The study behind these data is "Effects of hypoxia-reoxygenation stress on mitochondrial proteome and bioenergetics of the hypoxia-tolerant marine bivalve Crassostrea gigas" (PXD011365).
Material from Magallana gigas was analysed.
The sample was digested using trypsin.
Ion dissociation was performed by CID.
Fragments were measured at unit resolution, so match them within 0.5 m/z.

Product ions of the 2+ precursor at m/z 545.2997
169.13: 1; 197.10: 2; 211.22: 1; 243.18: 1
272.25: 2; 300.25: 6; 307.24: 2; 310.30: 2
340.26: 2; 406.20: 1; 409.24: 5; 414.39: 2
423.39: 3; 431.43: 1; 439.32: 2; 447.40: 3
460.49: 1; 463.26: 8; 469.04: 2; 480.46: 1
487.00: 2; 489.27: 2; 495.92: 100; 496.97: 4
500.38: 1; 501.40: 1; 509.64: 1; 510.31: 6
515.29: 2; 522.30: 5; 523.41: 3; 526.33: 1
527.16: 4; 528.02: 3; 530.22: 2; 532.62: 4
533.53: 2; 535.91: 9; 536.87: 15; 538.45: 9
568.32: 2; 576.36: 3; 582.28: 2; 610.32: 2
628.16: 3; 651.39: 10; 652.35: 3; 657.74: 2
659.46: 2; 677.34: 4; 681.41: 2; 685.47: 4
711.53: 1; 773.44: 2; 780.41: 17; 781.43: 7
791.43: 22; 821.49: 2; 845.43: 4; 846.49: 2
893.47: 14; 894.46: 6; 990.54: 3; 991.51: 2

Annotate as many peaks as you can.
y3 at 409.24, y4 at 522.30, y5 at 651.39, y6 at 780.41, y7 at 893.47, y7(2+) at 447.40, y8 at 990.54, y8(2+) at 495.92, b2 at 197.10, b4 at 439.32, b5 at 568.32, b6 at 681.41, y5+i at 652.35, y6+i at 781.43, y7+i at 894.46, y8+i at 991.51

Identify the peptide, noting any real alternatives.
VPIEELYAR
Probability: 99%

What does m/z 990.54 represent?
That's y8 at m/z 990.54, in other words the last 8 residues (PIEELYAR), charge 1+.

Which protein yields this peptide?
Sodium/potassium-transporting ATPase subunit alpha (CGI_10005591, K1R0L4), residues 90 to 98 (shared; other genes: 2).

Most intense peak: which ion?
The peak at m/z 495.92 is the ion y8(2+), which here means the last 8 residues (PIEELYAR), charge 2+.

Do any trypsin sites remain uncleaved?
Missed cleavages: none.